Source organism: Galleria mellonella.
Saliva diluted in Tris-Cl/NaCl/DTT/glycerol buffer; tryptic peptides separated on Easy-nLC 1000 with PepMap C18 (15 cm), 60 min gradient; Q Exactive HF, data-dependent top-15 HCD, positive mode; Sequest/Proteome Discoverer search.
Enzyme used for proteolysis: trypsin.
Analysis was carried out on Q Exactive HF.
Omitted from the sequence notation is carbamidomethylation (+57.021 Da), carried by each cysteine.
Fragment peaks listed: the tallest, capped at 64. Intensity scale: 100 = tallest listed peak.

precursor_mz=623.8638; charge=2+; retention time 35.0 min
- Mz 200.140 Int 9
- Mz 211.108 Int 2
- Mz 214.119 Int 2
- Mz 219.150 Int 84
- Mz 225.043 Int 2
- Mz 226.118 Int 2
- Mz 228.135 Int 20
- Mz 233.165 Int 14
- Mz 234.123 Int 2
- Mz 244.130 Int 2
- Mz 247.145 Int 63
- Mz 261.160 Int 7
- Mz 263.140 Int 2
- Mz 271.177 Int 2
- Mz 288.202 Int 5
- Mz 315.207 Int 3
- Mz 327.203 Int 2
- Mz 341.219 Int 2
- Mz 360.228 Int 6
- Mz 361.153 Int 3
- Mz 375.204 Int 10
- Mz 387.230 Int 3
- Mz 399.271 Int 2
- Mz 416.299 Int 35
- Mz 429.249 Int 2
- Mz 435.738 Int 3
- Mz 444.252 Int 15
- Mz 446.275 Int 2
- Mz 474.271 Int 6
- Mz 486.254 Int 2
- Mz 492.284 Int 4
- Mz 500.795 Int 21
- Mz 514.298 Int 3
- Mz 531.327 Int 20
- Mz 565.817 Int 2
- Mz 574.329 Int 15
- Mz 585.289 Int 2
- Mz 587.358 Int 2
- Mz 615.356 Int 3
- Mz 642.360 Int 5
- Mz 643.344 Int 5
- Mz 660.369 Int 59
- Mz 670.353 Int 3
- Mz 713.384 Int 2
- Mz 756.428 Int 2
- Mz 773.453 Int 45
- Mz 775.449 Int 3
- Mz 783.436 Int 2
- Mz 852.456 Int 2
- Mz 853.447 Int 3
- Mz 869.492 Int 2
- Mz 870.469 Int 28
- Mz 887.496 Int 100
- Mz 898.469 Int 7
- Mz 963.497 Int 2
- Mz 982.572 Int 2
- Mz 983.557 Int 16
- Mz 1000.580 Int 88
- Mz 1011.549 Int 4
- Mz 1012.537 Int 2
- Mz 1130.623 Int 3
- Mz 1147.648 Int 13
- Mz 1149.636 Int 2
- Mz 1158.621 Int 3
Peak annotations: 288.202: y2, 416.299: y3, 531.327: y4, 660.369: y5, 773.453: y6, 387.230: y6²⁺, 887.496: y7, 444.252: y7²⁺, 1000.580: y8, 500.795: y8²⁺, 1147.648: y9, 574.329: y9²⁺, 247.145: b2, 360.228: b3, 474.271: b4, 587.358: b5, 271.177: y2-NH3, 399.271: y3-NH3, 514.298: y4-NH3, 642.360: y5-H2O, 643.344: y5-NH3, 756.428: y6-NH3, 869.492: y7-H2O, 870.469: y7-NH3, 435.738: y7-NH3²⁺, 982.572: y8-H2O, 983.557: y8-NH3, 492.284: y8-NH3²⁺, 1130.623: y9-NH3, 565.817: y9-NH3²⁺, 219.150: a2, 446.275: a4, 200.140: LN-CO internal, 228.135: LN internal, 233.165: FL-CO internal, 244.130: DK internal, 261.160: FL internal, 341.219: LNI internal, 375.204: FLN internal, 486.254: IEDK internal
Candidates, best first: {"VFLNIEDKLR": 0.99}
Modifications: none | Cleavages seen: 8 of 9 | Source protein: Basic juvenile hormone-suppressible protein 2-like (LOC113516016, A0A6J1WMG8) | Protein positions: 213-222 | Observed mass: 1245.713 Da | Stretches of unproven order: L9-R10